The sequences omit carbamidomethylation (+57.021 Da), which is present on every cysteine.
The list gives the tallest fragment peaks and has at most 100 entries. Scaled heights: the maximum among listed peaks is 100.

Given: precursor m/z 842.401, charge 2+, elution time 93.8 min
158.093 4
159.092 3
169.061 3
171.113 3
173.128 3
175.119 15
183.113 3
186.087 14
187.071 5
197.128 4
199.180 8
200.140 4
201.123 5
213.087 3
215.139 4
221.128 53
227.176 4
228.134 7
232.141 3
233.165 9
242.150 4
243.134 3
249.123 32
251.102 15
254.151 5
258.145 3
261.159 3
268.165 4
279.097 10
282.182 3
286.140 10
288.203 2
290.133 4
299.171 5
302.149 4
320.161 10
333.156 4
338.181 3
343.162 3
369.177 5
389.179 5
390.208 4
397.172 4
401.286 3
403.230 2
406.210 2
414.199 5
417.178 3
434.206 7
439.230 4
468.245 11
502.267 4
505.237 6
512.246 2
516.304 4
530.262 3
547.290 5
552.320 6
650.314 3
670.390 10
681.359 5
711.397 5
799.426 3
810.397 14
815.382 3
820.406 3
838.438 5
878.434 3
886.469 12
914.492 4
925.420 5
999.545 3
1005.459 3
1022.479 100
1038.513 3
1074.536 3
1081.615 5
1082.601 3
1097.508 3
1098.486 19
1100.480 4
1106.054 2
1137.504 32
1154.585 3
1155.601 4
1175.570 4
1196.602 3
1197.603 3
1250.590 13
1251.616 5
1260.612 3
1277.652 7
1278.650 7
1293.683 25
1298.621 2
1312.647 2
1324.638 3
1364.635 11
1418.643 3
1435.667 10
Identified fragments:
ion	m/z
y1 +R	175.119
y2 +Y	338.181
y3 +T	439.230
y4 +L	552.320
y5 +E	681.359
y6 +E	810.397
y7 +D	925.420
y8 +P	1022.479
y9 +D	1137.504
y10 +L	1250.590
y11 +N	1364.635
y12 +A	1435.667
b2 +TF	249.123
b3 +A	320.161
b4 +N	434.206
b5 +L	547.290
y1-NH3	158.093
y8-NH3	1005.459
y12-NH3	1418.643
b3-H2O	302.149
b4-NH3	417.178
b5-NH3	530.262
a2	221.128
a4	406.210
int. AN	186.087
int. LT-H2O	197.128
int. NL-CO	200.140
int. DP	213.087
int. LT	215.139
int. NL	228.134
int. EL	243.134
int. ANL	299.171
int. FAN	333.156
int. NLD	343.162
int. ANLD	414.199
Possible sequences:
1) TFANLDPDEELTYR (confidence 99%)
Chemical formula: C74H110N18O27
Intensity explained: 55%
Backbone bonds with an ion: 12 of 13
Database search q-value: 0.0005
Stretches of unproven order: T1-F2

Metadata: The proteins underwent trypsin digestion. The data come from Q Exactive.